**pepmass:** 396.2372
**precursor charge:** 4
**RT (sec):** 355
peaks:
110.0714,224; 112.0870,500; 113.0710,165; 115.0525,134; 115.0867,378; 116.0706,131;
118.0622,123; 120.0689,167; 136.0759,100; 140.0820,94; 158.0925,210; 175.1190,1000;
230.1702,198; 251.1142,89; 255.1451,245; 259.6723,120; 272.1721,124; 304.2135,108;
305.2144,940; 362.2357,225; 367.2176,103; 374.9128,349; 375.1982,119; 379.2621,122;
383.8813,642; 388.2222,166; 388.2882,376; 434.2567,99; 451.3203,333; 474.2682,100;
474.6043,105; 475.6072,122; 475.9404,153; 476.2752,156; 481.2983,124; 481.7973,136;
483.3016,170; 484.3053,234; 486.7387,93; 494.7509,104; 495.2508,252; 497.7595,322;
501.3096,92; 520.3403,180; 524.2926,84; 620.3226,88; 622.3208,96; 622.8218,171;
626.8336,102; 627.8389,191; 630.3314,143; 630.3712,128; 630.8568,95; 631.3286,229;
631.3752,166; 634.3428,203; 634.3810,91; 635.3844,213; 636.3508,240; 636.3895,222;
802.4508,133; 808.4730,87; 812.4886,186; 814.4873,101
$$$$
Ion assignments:
| m/z | ion |
|---|---|
| 451.3203 | y1 +K[TMTpro] |
| 304.2135 | y2^2 +R |
| 362.2357 | b1 +[TMTpro]-G |
| 259.6723 | b2^2 +R |
| 388.2222 | b4^2 +QE |
| 524.2926 | y6-17^2 |
| 501.3096 | b2-17 |
| 112.0870 | imm. R-17 |
| 305.2144 | whole tag |
Possible sequences:
1. [TMTpro]-GRQEAERK[TMTpro] [90%]
Modified residues: a TMTpro tag on the N-terminus and a TMTpro tag on K8
Theoretical neutral mass: 1580.9244 Da
Backbone bonds with an ion: 5 of 7
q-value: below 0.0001
Organism: Homo sapiens
Neutral mass: 1580.920 Da
Stretches of unproven order: Q3-E4, A5-E6

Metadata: Sampled organism(s): Homo sapiens. Conditions of this sample: strain: LNCaP; material: nuclear lysate. Cleavage enzyme: trypsin. The instrument in this experiment was Orbitrap Exploris 480; ions were fragmented by HCD.